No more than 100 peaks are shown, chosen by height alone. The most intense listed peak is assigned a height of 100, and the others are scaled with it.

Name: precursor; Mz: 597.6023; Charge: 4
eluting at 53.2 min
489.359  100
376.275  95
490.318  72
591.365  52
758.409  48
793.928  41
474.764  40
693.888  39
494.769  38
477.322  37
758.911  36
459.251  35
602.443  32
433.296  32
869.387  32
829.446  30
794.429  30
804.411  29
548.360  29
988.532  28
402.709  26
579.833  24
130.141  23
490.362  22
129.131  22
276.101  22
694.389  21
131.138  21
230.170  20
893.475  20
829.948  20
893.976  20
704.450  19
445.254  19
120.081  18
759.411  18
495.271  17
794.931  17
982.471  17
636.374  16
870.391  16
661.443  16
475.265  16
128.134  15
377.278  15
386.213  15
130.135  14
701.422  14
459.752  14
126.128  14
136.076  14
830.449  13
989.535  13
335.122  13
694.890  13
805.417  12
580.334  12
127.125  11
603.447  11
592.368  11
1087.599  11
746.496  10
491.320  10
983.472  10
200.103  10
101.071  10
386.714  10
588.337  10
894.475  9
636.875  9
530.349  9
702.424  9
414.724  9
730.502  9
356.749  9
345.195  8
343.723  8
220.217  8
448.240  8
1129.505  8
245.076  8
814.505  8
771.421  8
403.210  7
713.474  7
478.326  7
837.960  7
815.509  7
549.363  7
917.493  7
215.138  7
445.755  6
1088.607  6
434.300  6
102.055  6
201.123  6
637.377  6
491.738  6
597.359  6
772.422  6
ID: [TMT6plex]-DDMK[TMT6plex]PILDEAAQIIK[TMT6plex]
Estimated probability: 0.99
Mods: a TMT 6/10/11-plex tag on the N-terminus, a TMT 6/10/11-plex tag on K4 and a TMT 6/10/11-plex tag on K15 | Matched intensity: 51% | Protein: OmpA-like domain-containing protein (DQK91_12675, A0A6P1ZG84) | Residues: 248-262
Assigned peaks: 101.07 = immonium Q | 102.06 = immonium E | 126.13 = tag reporter | 127.13 = tag reporter | 128.13 = tag reporter | 129.13 = tag reporter | 130.14 = tag reporter | 130.14 = tag reporter | 131.14 = tag reporter | 230.17 = intact tag | 345.20 = b(1) | 376.28 = y(1) | 377.28 = y(1) iso1 | 474.76 = b(4)++ | 475.27 = b(4)++ iso1 | 489.36 = y(2) | 490.36 = y(2) iso1 | 579.83 = b(6)++ | 580.33 = b(6)++ iso1 | 602.44 = y(3) | 603.45 = y(3) iso1 | 636.37 = b(7)++ | 636.88 = b(7)++ iso1 | 637.38 = b(7)++ iso2 | 693.89 = b(8)++ | 694.39 = b(8)++ iso1 | 694.89 = b(8)++ iso2 | 713.47 = y(4)-NH3 | 730.50 = y(4) | 758.41 = b(9)++ | 758.91 = b(9)++ iso1 | 759.41 = b(9)++ iso2 | 793.93 = b(10)++ | 794.43 = b(10)++ iso1 | 794.93 = b(10)++ iso2 | 829.45 = b(11)++ | 829.95 = b(11)++ iso1 | 830.45 = b(11)++ iso2 | 893.48 = b(12)++ | 893.98 = b(12)++ iso1 | 894.48 = b(12)++ iso2
Probable co-eluting peptide: [TMT6plex]-AM[Oxidation]LQDIAVLTGGK[TMT6plex] [z=3] - 433.30 = y(2) | 448.24 = b(2) | 490.32 = y(3) | 591.37 = y(4) | 704.45 = y(5) | 804.41 = b(5) | 917.49 = b(6) | 988.53 = b(7) | 1087.60 = b(8)

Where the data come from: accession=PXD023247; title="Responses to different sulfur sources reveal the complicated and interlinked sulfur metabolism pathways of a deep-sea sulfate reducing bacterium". The biological material was derived from Oceanidesulfovibrio marinus. The sample: run type: fraction series; strain: CS1; material: cells. The enzyme used for digestion was trypsin. Tandem mass spectra were obtained on Q Exactive Plus by means of HCD fragmentation.